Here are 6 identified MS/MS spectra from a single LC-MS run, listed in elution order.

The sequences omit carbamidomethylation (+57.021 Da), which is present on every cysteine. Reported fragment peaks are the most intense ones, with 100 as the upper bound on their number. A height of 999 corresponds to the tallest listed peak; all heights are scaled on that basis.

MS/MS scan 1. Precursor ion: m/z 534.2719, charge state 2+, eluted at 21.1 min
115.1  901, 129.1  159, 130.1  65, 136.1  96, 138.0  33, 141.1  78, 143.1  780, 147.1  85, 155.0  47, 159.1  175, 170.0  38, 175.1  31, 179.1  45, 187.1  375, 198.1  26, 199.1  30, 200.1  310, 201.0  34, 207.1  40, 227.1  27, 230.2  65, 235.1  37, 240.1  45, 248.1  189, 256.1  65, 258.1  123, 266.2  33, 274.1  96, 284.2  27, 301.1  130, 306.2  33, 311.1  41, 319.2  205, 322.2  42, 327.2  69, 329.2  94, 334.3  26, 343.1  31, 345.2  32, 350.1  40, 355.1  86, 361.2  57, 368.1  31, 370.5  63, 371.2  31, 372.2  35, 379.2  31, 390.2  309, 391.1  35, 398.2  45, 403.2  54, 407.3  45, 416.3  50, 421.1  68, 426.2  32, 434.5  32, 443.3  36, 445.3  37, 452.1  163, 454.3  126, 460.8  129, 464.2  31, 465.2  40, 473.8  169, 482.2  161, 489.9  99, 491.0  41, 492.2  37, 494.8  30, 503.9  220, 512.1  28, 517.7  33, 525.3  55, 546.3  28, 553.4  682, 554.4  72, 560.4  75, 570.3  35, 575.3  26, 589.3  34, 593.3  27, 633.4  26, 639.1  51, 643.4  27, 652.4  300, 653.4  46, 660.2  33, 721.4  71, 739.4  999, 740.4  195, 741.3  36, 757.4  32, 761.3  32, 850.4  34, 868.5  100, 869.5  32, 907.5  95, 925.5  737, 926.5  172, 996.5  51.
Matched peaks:
115.1	a2
129.1	y1-18
136.1	immonium Y
143.1	b2
147.1	y1
200.1	b3
230.2	y2-18
248.1	y2
301.1	a4
311.1	b4-18
319.2	y3
329.2	b4
372.2	y4-18
390.2	y4
391.1	y4 M+1
398.2	b5-18
416.3	b5
454.3	y9-18^2
489.9	y10-18^2
553.4	y5
554.4	y5 M+1
652.4	y6
653.4	y6 M+1
739.4	y7
740.4	y7 M+1
850.4	y8-18
868.5	y8
869.5	y8 M+1
907.5	y9-18
925.5	y9
926.5	y9 M+1
996.5	y10
Candidates, best first:
- AAGESVYAATK, 99%
PTMs: none; Monoisotopic mass: 1066.5295 Da; Source protein: SDR family oxidoreductase (N4G62_07895, A0ABU5LQC6)

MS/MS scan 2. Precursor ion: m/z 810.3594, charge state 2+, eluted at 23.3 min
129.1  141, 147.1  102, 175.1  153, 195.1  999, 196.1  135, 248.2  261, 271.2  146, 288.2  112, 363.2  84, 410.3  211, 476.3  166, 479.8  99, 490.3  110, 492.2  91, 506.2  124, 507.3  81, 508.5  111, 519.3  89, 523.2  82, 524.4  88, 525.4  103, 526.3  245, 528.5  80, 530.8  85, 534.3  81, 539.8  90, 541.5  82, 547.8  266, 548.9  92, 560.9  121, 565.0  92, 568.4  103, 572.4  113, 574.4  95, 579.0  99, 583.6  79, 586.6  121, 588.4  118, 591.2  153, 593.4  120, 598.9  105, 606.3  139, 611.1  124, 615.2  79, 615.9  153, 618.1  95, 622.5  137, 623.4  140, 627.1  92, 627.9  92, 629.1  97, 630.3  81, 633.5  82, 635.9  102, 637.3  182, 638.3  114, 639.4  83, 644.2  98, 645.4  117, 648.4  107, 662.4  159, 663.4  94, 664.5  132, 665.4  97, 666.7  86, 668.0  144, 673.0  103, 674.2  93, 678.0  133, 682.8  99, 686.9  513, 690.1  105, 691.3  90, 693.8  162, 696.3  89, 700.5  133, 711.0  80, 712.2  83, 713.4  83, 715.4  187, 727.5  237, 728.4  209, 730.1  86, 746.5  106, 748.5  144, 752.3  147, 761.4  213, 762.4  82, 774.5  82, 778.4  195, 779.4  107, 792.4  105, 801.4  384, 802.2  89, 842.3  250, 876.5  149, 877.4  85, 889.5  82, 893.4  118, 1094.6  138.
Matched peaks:
129.1	y1-18
147.1	y1
248.2	y2
271.2	b2-17
288.2	b2
363.2	y3
526.3	y4
686.9	b11^2
778.4	y6
779.4	y6 M+1
801.4	parent-18^2
842.3	b7
893.4	y7
1094.6	b9
Candidates, best first:
- MRPNIDDHDYDTK, 99%
PTMs: none; Monoisotopic mass: 1618.7046 Da

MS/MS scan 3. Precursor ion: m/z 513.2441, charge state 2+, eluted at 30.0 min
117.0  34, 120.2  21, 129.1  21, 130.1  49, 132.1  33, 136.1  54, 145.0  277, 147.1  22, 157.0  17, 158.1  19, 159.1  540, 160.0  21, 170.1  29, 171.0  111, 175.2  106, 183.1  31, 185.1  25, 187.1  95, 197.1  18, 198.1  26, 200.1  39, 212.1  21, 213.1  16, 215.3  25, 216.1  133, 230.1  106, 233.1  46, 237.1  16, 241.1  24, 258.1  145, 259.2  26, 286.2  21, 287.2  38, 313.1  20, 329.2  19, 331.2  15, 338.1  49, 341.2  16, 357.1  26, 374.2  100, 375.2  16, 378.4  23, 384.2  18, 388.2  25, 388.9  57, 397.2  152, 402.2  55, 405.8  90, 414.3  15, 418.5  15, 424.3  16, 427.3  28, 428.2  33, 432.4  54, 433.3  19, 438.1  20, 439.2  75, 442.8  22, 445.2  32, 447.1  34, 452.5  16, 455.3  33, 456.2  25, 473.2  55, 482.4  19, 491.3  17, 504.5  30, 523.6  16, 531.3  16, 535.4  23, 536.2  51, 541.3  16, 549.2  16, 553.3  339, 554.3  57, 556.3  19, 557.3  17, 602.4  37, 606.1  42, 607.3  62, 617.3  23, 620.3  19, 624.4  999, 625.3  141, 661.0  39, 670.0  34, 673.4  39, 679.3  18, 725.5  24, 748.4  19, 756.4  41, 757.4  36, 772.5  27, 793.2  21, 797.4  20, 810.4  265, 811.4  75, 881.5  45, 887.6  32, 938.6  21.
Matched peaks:
117.0	a2
136.1	immonium Y
145.0	b2
159.1	immonium W
175.2	y1
198.1	b3-18
216.1	b3
338.1	y2
374.2	a4
402.2	b4
405.8	y6^2
439.2	y3
445.2	a5
455.3	b5-18
473.2	b5
536.2	y4-17
553.3	y4
554.3	y4 M+1
607.3	y5-17
624.4	y5
625.3	y5 M+1
810.4	y6
811.4	y6 M+1
881.5	y7
Candidates, best first:
- SGAWANTYR, 99%
PTMs: none; Monoisotopic mass: 1024.4726 Da

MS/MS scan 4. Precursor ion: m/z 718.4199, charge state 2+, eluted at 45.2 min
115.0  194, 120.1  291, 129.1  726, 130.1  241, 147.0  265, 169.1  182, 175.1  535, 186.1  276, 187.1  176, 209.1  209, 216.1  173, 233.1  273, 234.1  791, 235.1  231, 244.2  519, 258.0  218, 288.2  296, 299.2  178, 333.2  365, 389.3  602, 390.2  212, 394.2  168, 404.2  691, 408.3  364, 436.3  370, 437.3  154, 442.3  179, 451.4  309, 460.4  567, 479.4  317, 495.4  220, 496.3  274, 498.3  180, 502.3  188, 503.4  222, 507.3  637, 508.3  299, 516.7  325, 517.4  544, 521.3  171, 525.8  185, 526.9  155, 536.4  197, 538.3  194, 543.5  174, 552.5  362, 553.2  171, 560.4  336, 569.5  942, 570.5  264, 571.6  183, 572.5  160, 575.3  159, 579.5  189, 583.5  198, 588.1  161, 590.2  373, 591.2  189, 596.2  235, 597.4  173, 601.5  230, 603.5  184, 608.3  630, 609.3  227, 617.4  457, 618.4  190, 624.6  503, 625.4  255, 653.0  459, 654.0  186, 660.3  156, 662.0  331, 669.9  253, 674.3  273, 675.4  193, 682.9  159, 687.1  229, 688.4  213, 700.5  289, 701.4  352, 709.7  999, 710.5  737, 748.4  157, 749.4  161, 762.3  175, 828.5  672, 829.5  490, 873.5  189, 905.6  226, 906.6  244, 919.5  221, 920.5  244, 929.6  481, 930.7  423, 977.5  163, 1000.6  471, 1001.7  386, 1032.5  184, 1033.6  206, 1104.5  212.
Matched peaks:
129.1	y1-18
147.0	y1
216.1	y2-18
234.1	y2
299.2	b3
333.2	y3
404.2	y4
408.3	a4
436.3	b4
460.4	b9^2
507.3	b5
517.4	y5
552.5	b11^2
569.5	y11^2
608.3	b6
609.3	b6 M+1
662.0	y13^2
688.4	b7-17
709.7	parent-18^2
828.5	y8
919.5	b9
929.6	y9
1000.6	y10
1032.5	b10
Candidates, best first:
- LGQHATPTLIAVSK, 99%
PTMs: none; Monoisotopic mass: 1434.8195 Da; Source protein: Pyridoxal phosphate homeostasis protein (N4G62_10560, A0ABU5LRA5)

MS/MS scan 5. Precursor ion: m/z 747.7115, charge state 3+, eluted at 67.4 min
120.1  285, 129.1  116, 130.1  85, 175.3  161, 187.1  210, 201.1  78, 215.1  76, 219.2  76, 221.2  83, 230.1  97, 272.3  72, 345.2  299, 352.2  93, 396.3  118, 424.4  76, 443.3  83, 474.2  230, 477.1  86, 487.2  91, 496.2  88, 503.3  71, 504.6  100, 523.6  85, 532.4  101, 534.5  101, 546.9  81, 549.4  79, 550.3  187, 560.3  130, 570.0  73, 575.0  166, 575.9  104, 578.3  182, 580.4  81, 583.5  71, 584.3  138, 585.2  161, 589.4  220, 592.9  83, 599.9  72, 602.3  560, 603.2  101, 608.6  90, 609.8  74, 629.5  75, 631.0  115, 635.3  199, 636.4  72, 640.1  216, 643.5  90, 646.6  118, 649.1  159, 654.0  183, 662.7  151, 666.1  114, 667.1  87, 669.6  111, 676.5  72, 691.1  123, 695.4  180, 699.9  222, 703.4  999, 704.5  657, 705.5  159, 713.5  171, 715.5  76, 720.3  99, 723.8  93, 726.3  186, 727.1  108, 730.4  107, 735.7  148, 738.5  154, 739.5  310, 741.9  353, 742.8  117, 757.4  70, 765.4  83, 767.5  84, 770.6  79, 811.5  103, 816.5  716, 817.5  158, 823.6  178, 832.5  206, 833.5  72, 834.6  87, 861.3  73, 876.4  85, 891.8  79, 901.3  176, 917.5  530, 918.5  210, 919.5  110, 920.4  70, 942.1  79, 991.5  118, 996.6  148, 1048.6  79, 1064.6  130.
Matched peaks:
120.1	immonium F
345.2	y3
352.2	y6^2
474.2	y4
550.3	a5
560.3	b5-18
578.3	b5
580.4	b11-18^2
589.4	b11^2
602.3	y5
603.2	y5 M+1
635.3	b6
636.4	b6 M+1
654.0	b12-18^2
703.4	y6
713.5	b13^2
741.9	parent-18^3
816.5	y7
817.5	y7 M+1
832.5	y15^2
876.4	b8
917.5	y8
918.5	y8 M+1
991.5	b9
1048.6	b10
1064.6	y9
Candidates, best first:
- [Gln->pyro-Glu]-QVETHGLKDGEFTLTQEGLR, 99%
PTMs: cyclisation to pyroglutamate on the N-terminus; Monoisotopic mass: 2240.1073 Da; Source protein: Lon protease (lon, A0A7Y7UT87)

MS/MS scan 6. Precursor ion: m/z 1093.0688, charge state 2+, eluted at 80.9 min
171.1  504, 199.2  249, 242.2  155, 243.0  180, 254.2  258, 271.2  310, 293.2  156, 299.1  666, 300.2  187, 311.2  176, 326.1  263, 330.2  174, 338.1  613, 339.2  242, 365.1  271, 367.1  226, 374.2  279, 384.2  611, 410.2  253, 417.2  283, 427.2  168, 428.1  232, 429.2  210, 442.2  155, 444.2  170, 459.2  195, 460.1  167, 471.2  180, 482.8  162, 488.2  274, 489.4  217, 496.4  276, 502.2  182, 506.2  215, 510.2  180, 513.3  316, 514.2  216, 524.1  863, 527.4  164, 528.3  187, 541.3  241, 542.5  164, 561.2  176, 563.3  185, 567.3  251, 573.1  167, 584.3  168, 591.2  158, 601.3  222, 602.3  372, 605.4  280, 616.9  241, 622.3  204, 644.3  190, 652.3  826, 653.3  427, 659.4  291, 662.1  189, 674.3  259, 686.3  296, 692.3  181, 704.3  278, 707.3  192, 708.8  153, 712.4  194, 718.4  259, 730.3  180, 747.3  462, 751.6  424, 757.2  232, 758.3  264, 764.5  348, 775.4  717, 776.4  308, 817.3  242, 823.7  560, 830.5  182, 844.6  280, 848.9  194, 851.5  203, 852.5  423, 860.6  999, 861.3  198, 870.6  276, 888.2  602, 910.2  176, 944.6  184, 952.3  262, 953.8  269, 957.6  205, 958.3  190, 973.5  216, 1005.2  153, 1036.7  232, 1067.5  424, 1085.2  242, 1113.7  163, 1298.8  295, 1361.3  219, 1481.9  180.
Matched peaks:
171.1	b2
242.2	b3
299.1	b4
338.1	y2
384.2	a5
506.2	y4-18
524.1	y4
541.3	b6
652.3	y5
653.3	y5 M+1
686.3	b7-18
704.3	b7
747.3	a8
775.4	b8
776.4	b8 M+1
1113.7	y9
Candidates, best first:
- LGAGLEYAISPNTFVKGEYR, 98%
PTMs: none; Monoisotopic mass: 2184.1215 Da

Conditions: The study's record names Rhizobium sp. Leaf68 and Sphingomonas sp. Leaf257. Digestion enzyme: trypsin. Note that the data were acquired on Orbitrap Fusion with HCD fragmentation. Fragment masses are of low resolution, good to about 0.5 m/z.